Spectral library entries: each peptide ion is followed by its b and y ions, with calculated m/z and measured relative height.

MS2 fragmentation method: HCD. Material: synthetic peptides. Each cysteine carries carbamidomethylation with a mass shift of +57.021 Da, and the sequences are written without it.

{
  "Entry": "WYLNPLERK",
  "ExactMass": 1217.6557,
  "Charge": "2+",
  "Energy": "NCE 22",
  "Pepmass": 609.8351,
  "peakList": [[1072.557, 3, "b8"], [1032.584, 12, "y8"], [916.456, 12, "b7"], [869.520, 100, "y7"], [756.436, 62, "y6"], [642.393, 78, "y5"], [577.277, 29, "b4"], [516.795, 19, "y8^2"], [463.234, 26, "b3"], [435.264, 38, "y7^2"], [432.257, 3, "y3"], [350.150, 71, "b2"], [303.214, 14, "y2"], [147.113, 5, "y1"]]
}

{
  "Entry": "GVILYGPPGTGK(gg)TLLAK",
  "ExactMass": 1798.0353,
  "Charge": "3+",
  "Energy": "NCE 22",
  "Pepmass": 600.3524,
  "peakList": [[1099.647, 4, "y10"], [844.525, 1, "y7"], [821.980, 22, "y15^2"], [765.438, 54, "y14^2"], [708.896, 100, "y13^2"], [700.403, 2, "b7"], [627.364, 67, "y12^2"], [603.350, 3, "b6"], [598.854, 40, "y11^2"], [550.327, 2, "y10^2"], [546.329, 6, "b5"], [383.265, 12, "b4"], [270.181, 29, "b3"], [218.150, 2, "y2"], [157.097, 5, "b2"]]
}

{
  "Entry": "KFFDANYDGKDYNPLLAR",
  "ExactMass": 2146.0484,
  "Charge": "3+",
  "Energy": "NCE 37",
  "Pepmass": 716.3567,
  "peakList": [[1424.717, 9, "y12"], [1261.654, 26, "y11"], [1146.627, 30, "y10"], [1089.605, 8, "y9"], [1058.458, 2, "b9"], [1001.436, 2, "b8"], [961.510, 67, "y8"], [886.409, 4, "b7"], [846.483, 60, "y7"], [723.346, 6, "b6"], [712.862, 6, "y12^2"], [683.420, 38, "y6"], [651.293, 4, "b11^2"], [631.330, 8, "y11^2"], [573.817, 10, "y10^2"], [569.377, 100, "y5"], [545.306, 6, "y9^2"], [538.266, 4, "b4"], [472.324, 10, "y4"], [423.239, 2, "b3"], [359.240, 16, "y3"], [285.192, 4, "y5^2"], [276.171, 4, "b2"], [246.156, 15, "y2"], [175.119, 34, "y1"]]
}

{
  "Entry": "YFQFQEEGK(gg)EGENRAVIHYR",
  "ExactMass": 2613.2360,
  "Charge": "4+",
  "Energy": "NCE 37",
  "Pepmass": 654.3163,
  "peakList": [[1088.530, 34, "y17^2"], [1014.996, 38, "y16^2"], [950.967, 84, "y15^2"], [886.445, 70, "y14^2"], [821.924, 100, "y13^2"], [793.413, 17, "y12^2"], [758.431, 14, "y6"], [714.325, 8, "b5"], [687.394, 8, "y5"], [672.344, 75, "y11^2"], [607.823, 76, "y10^2"], [588.325, 13, "y4"], [548.285, 7, "y13^3"], [529.278, 10, "y12^3"], [514.791, 37, "y8^2"], [475.241, 11, "y3"], [439.198, 12, "b3"], [338.182, 9, "y2"], [311.139, 18, "b2"], [238.124, 8, "y3^2"], [175.119, 38, "y1"]]
}

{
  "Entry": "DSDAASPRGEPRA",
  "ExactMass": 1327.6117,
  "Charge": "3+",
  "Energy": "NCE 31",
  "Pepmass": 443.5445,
  "peakList": [[607.300, 11, "y12^2"], [563.784, 100, "y11^2"], [529.273, 10, "y5"], [506.270, 97, "y10^2"], [470.752, 72, "y9^2"], [435.233, 36, "y8^2"], [391.717, 10, "y7^2"], [343.209, 53, "y3"], [318.093, 10, "b3"], [203.066, 19, "b2"]]
}

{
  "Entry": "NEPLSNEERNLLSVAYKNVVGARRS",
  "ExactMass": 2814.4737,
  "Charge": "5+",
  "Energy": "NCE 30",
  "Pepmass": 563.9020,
  "peakList": [[825.786, 37, "y22^3"], [788.091, 100, "y21^3"], [760.439, 17, "y14^2"], [759.080, 12, "y20^3"], [721.066, 5, "y19^3"], [703.897, 57, "y13^2"], [678.052, 12, "y18^3"], [660.381, 12, "y12^2"], [610.847, 33, "y11^2"], [575.328, 20, "y10^2"], [546.311, 4, "y5"], [544.990, 3, "y15^3"], [507.295, 4, "y14^3"], [493.796, 8, "y9^2"], [469.600, 4, "y13^3"], [440.590, 4, "y12^3"], [429.749, 7, "y8^2"], [407.567, 3, "y11^3"], [383.888, 4, "y10^3"], [244.093, 35, "b2"], [106.050, 4, "y1"]]
}

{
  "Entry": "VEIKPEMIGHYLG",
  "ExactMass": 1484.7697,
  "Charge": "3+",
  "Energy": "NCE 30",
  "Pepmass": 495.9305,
  "peakList": [[1144.582, 3, "y10"], [1016.487, 100, "y9"], [997.539, 14, "b9"], [919.434, 5, "y8"], [827.433, 12, "b7"], [790.392, 12, "y7"], [696.393, 11, "b6"], [693.858, 29, "y12^2"], [659.351, 15, "y6"], [649.334, 5, "b11^2"], [629.337, 15, "y11^2"], [572.795, 30, "y10^2"], [567.802, 36, "b10^2"], [546.267, 29, "y5"], [508.747, 43, "y9^2"], [489.246, 11, "y4"], [414.220, 3, "b7^2"], [352.187, 10, "y3"], [342.202, 4, "b3"], [330.179, 2, "y6^2"], [229.118, 68, "b2"], [189.123, 17, "y2"]]
}

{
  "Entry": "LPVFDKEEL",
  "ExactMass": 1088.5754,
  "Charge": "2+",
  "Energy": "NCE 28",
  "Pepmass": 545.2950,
  "peakList": [[976.499, 15, "y8"], [958.488, 6, "b8"], [879.446, 29, "y7"], [829.445, 2, "b7"], [780.377, 40, "y6"], [700.403, 1, "b6"], [633.309, 9, "y5"], [572.308, 1, "b5"], [518.282, 3, "y4"], [488.753, 100, "y8^2"], [479.748, 8, "b8^2"], [440.227, 2, "y7^2"], [310.213, 5, "b3"], [261.145, 1, "y2"], [211.144, 17, "b2"], [132.102, 6, "y1"]]
}